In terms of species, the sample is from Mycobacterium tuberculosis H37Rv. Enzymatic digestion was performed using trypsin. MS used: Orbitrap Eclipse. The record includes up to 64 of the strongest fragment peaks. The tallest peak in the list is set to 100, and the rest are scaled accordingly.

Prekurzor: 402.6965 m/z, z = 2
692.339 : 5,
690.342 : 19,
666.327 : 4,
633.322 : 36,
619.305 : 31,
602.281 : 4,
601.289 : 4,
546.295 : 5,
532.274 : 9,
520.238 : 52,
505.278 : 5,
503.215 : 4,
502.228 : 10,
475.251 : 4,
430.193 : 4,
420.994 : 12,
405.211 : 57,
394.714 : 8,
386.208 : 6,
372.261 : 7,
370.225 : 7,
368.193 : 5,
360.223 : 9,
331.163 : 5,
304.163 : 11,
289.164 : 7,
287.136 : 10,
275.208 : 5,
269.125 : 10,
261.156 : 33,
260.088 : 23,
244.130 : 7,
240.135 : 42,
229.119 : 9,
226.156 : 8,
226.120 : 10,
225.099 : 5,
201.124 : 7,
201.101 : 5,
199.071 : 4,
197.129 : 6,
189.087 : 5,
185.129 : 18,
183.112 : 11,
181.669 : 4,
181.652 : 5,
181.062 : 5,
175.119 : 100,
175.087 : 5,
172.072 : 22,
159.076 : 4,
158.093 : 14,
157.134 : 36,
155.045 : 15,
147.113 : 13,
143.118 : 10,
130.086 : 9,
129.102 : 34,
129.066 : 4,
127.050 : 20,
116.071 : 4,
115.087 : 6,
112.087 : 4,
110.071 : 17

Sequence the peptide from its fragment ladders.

The neutral mass calculated from the precursor m/z 402.6965 and charge 2+ is 803.378 Da.

Starting from water plus a proton (19.018), the y series reads from the C-terminus:
y1 175.119: +156.101 = R
y2 304.163: +129.044 = E
y3 405.211: +101.048 = T
y4 520.238: +115.027 = D
y5 633.322: +113.084 = L/I
Remaining mass between the last y ion and MH+: 171.06 = a gap that could be G + N

Partial sequence: (171.06 Da)LDTER. L = Leu or Ile.

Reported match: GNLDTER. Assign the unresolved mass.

171.06 = GN (calculated 171.064)
Total: 803.377 Da calculated, 803.378 Da from the precursor.

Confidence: 99%
Labelled peaks: {"175.119": "y1+ +R", "304.163": "y2+ +E", "405.211": "y3+ +T", "520.238": "y4+ +D", "633.322": "y5+ +L", "172.072": "b2+ +GN", "158.093": "y1-NH3+", "287.136": "y2-NH3+", "502.228": "y4-H2O+", "503.215": "y4-NH3+", "155.045": "b2-NH3+", "112.087": "R-NH3 immonium"}
Another precursor seems to contribute: LASGDVNK (2+), giving y1+ 147.113, b2+ 185.129, y2+ 261.156, y3+ 360.223, y4+ 475.251, y5+ 532.274, y6+ 619.305, y7+ 690.342